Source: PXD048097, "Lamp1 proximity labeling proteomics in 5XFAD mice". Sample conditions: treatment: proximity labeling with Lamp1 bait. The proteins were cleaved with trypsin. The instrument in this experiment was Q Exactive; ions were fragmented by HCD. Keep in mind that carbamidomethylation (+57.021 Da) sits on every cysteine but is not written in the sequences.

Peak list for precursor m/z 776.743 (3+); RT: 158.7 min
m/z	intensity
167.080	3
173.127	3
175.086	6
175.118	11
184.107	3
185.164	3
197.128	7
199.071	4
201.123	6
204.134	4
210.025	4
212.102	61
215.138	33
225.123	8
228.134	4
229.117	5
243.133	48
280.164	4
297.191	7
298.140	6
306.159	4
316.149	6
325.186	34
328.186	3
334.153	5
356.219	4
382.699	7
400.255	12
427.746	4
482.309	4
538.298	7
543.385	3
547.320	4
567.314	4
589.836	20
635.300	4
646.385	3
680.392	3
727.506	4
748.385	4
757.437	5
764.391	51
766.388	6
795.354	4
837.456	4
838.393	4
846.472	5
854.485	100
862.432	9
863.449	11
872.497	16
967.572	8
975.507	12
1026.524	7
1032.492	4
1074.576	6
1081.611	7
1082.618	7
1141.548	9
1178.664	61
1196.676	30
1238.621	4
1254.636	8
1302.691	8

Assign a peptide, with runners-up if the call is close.
KDEVYLNLVLDYVPETVYR
Probability correct: 99%

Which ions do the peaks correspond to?
y1 175.118, internal VLD 328.186, y6²⁺ 382.699, y4 538.298, b5 635.300, b6 748.385, y6 764.391, b7 862.432, y7 863.449, b8 975.507, y8 1026.524, b9 1074.576, y9 1141.548, y10 1254.636, b11 1302.691

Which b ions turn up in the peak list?
b5, b6, b7, b8, b9 and b11.

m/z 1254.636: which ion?
Peak m/z 1254.636 -> y10: the last 10 residues (LDYVPETVYR), charge 1+.

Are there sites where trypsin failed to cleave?
1 missed: after K1.